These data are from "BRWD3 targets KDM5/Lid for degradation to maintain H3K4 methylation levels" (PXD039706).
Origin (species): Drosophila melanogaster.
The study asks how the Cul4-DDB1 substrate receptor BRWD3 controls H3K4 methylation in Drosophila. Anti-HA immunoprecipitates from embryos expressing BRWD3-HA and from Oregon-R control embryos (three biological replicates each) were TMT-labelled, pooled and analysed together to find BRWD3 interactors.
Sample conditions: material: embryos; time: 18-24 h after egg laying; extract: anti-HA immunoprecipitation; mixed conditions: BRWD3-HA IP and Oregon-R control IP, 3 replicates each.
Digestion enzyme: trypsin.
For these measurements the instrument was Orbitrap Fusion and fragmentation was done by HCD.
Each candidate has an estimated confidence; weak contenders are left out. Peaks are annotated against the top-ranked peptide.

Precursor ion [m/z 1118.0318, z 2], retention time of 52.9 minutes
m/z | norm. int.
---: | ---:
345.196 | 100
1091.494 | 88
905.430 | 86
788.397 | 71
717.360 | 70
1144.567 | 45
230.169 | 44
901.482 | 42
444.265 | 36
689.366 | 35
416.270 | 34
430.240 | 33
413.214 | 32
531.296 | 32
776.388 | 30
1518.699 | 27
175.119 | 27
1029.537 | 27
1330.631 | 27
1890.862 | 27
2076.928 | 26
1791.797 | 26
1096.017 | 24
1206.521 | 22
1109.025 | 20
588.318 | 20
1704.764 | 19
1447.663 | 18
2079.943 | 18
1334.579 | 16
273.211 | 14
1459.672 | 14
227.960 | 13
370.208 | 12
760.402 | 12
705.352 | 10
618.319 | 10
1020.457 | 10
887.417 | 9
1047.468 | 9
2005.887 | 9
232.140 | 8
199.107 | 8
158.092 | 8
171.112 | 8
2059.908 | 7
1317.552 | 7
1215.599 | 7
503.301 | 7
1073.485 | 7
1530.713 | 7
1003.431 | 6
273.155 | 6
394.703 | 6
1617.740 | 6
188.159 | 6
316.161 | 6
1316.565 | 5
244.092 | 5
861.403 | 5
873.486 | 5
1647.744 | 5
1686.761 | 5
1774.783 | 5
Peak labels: 175.119 y1, 232.140 y2, 430.240 y4, 618.319 y6, 705.352 y7, 776.388 y8, 905.430 y9, 1020.457 y10, 1091.494 y11, 1206.521 y12, 1334.579 y13, 1447.663 y14, 1518.699 y15, 1647.744 y16, 1791.797 y18, 1890.862 y19, 345.196 b1, 444.265 b2, 531.296 b3, 588.318 b4, 717.360 b5, 788.397 b6, 901.482 b7, 1029.537 b8, 1144.567 b9, 1215.599 b10, 1330.631 b11, 1459.672 b12, 1530.713 b13, 1617.740 b14, 1704.764 b15, 158.092 y1-NH3, 316.161 y3-NH3, 413.214 y4-NH3, 887.417 y9-H2O, 1003.431 y10-NH3, 1073.485 y11-H2O, 1316.565 y13-H2O, 1317.552 y13-NH3, 1774.783 y18-NH3, 1686.761 b15-H2O, 416.270 a2, 503.301 a3, 689.366 a5, 760.402 a6, 873.486 a7, 1109.025 parent-H2O²⁺, 171.112 internal TP-CO, 199.107 internal TP, 244.092 internal QD, 230.169 cleaved tag
Possible peptides:
  (+229.16)-DVSGEALQDADEASSTPTGR, probability 99%
Calculated mass: 2234.0502 Da
Precursor mass error: -0.5 ppm
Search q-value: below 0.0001
Source protein: Cytokine-like nuclear factor N-PAC (Ndf, Q8T079)
Residues: 241-260
Organism: Drosophila melanogaster
Observed mass: 2234.049 Da
Residues the ladder does not order: P17-T18